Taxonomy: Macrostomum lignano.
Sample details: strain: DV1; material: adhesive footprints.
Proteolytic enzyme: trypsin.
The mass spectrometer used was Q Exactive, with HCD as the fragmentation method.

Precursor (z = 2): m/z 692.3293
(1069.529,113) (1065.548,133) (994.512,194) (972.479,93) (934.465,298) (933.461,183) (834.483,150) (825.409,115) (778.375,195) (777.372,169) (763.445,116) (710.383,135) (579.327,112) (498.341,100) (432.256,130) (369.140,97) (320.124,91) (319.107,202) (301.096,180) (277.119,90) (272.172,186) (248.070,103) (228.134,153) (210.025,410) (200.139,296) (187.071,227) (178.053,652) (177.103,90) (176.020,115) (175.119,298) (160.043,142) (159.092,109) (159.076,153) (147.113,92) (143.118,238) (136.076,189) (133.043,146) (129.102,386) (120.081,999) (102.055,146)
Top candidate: C(+57.02)SAAC(+57.02)AAIYLAGR
Conf.: firm, 99%
Alternative assignments: none
PTMs: carbamidomethylation on C1 and carbamidomethylation on C5; Formula: C57H94N18O18S2; Calculated mass: 1382.6435 Da; Explained intensity: 23%; Source protein: Uncharacterized protein (BOX15_Mlig020109g1, A0A267F8R1); Location: 96-108; Species: Macrostomum lignano; Observed mass: 1382.644 Da
Identified fragments: a1 (133.043), imm Y (136.076), y1 (175.119), b2 (248.070), b3-H2O (301.096), b3 (319.107), y5 (579.327), y7 (763.445), y8 (834.483), y9 (994.512), y10 (1065.548)